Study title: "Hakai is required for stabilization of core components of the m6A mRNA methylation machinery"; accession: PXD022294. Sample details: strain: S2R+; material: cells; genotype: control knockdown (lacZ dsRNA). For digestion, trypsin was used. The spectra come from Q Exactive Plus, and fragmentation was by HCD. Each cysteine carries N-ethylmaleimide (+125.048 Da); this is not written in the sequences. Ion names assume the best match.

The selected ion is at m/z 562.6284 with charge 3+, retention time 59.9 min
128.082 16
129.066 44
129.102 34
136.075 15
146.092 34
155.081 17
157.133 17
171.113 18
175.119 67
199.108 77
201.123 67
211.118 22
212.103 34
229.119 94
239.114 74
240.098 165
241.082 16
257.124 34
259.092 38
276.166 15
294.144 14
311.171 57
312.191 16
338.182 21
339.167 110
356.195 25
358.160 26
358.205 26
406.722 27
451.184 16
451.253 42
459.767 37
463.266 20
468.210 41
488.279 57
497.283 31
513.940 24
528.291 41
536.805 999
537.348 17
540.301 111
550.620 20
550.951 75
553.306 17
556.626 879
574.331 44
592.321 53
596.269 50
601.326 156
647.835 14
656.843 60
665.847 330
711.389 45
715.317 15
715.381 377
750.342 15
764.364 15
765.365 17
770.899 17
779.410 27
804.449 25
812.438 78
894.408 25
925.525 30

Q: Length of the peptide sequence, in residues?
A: Residues: 15.

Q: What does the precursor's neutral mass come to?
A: It is 1684.863 Da, since (m/z − 1.00728) × 3 gives that value.

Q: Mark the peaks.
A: y1 +R (175.119); y4 +PPQ (497.283); y8^2 (459.767); y9^2 +G (488.279); y10^2 +P (536.805); y11^2 +E (601.326); y12^2 +E (665.847); y13^2 +V (715.381); y14^2 +Q (779.410); b2 +QQ (257.124); b3 +V (356.195); y7-NH3 (804.449); y8-NH3^2 (451.253); y10-NH3^2 (528.291); y11-H2O^2 (592.321); y12-H2O^2 (656.843); y14-NH3^2 (770.899); b2-H2O (239.114); b2-NH3 (240.098); b3-H2O (338.182); b3-NH3 (339.167); b4-NH3 (468.210); b5-H2O (596.269); b7-H2O (750.342); prec-H2O^3 (556.626); int PG (155.081); int VE-CO (201.123); int VE (229.119); int EE-H2O (241.082); int EE (259.092); int VEE (358.160)

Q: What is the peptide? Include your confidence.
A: QQVEEPGPPARPPQR (very high, 99%)

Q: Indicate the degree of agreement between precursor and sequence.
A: The calculated value is m/z 562.6288, and the resulting error is -0.7 ppm.

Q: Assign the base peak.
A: m/z 536.805, ion y10^2, the last 10 residues (PGPPARPPQR), charge 2+.

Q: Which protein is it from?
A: non-specific serine/threonine protein kinase (msn, Q9W002), residues 446 to 460 (shared; other genes: 1).